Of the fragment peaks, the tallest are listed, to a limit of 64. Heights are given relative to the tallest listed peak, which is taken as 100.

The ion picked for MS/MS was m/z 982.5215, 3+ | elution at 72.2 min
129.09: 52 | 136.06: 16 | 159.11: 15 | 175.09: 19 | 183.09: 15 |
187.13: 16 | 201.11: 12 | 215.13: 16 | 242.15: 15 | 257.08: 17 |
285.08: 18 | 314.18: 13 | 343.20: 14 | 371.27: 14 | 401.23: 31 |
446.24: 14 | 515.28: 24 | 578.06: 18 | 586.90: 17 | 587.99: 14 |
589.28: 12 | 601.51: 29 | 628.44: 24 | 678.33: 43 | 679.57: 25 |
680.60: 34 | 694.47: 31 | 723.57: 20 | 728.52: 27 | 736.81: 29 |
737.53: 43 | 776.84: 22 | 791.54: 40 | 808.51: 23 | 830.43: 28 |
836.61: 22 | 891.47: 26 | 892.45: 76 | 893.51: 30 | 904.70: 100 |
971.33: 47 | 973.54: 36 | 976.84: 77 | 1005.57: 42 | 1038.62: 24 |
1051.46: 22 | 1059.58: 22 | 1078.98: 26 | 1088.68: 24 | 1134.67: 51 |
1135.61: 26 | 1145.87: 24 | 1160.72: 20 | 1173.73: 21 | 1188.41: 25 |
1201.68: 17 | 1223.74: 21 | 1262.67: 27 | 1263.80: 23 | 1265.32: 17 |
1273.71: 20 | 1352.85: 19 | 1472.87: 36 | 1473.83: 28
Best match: KIEQDTDTKITISPLQELTLYNPER [very strong, 99%]
Formula: C129H213N33O45
Precursor mass error: +1.1 ppm
Protein: Insulin-like growth factor 2 mRNA-binding protein 3 (Igf2bp3, Q9CPN8)
Position in protein: 301-325
Species: Mus musculus
Order taken from the database: K1-I2, Q4-D7, T8-K9, I12-S13, P14-L15, Q16-E17, P23-E24
Fragment assignments:
precursor-H2O 3+	976.84
y7	892.45
y9 or b20 2+	1134.67
b17 2+	971.33
b13 2+	737.53
y5	678.33
y8	1005.57
y6	791.54
y12	1472.87
y3	401.23
y7 iso1	893.51
b7	830.43
y10	1262.67
y4	515.28
y10 iso1	1263.80
b9	1059.58
b11	1273.71
y1	175.09
y23 2+	1352.85
b10 2+	586.90
immonium Y	136.06
b2	242.15
b3	371.27
a3	343.20
y3 2+	201.11

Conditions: The sample was taken from Mus musculus. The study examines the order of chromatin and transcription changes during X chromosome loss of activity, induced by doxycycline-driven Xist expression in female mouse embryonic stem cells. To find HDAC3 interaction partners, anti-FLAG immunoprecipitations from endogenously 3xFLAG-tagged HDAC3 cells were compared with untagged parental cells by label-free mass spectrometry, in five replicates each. Experimental condition: strain: TX1072 female embryonic stem cell line or derived clone; material: embryonic stem cell nuclear extract; extract: anti-FLAG immunoprecipitation, on-bead digest. Digestion: trypsin. Spectra were acquired by HCD fragmentation; the instrument was Orbitrap Fusion. Fragment m/z values are accurate only to about 0.5.